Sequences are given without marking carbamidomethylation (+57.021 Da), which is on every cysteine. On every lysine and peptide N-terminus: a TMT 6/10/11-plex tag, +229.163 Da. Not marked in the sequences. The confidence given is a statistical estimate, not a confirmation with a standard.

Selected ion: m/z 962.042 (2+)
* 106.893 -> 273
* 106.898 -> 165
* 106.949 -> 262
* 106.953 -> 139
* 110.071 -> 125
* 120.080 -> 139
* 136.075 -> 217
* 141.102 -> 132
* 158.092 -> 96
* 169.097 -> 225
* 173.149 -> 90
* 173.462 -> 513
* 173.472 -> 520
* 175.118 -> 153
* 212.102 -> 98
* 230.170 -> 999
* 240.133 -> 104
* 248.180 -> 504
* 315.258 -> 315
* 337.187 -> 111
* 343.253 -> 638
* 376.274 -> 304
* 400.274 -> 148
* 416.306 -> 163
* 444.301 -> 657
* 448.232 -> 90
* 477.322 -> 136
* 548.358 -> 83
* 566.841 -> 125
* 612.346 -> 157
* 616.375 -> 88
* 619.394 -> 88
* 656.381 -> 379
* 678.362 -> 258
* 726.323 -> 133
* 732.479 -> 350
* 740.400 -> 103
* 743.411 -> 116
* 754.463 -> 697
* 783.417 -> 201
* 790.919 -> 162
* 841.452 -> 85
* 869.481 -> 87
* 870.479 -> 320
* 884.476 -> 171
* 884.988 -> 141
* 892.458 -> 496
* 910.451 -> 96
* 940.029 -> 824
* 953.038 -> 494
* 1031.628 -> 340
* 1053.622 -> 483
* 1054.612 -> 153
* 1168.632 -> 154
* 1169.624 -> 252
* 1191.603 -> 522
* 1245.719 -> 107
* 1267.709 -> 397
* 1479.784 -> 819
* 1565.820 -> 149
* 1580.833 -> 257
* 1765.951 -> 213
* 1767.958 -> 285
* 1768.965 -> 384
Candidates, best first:
#1 LTPDVDALDIAATK, carrying a sodium ion in place of a proton (+21.982 Da) at an undetermined site [0.90]
From protein: 60S ribosomal protein L25-like protein (CTHT_0023650, G0S507)
Organism: Chaetomium thermophilum
Neutral mass: 1922.069 Da
Fragment assignments: 230.170 [cleaved tag], 315.258 [a(1)], 343.253 [b(1)], 376.274 [y(1)], 416.306 [a(2)], 444.301 [b(2)], 477.322 [y(2)], 548.358 [y(3)], 619.394 [y(4)], 656.381 [b(4)], 732.479 [y(5)], 740.400 [y(12)^2], 790.919 [y(13)^2], 869.481 [y(6)], 870.479 [b(6)], 953.038 [p-H2O^2], 1168.632 [y(9)], 1191.603 [b(9)], 1267.709 [y(10)], 1479.784 [y(12)], 1580.833 [y(13)]

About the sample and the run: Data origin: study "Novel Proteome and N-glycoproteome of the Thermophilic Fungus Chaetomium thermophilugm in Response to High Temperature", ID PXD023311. The sample was prepared from Thermochaetoides thermophila. The sample: strain: CGMCC 3.17990; material: mycelium; medium: CCM medium; time: 3 days growth; temperature: 30, 50 and 55 °C mixed in one TMT set; fraction: 15. Proteins were subjected to digestion with trypsin. The instrument in this experiment was Q Exactive Plus; ions were fragmented by HCD.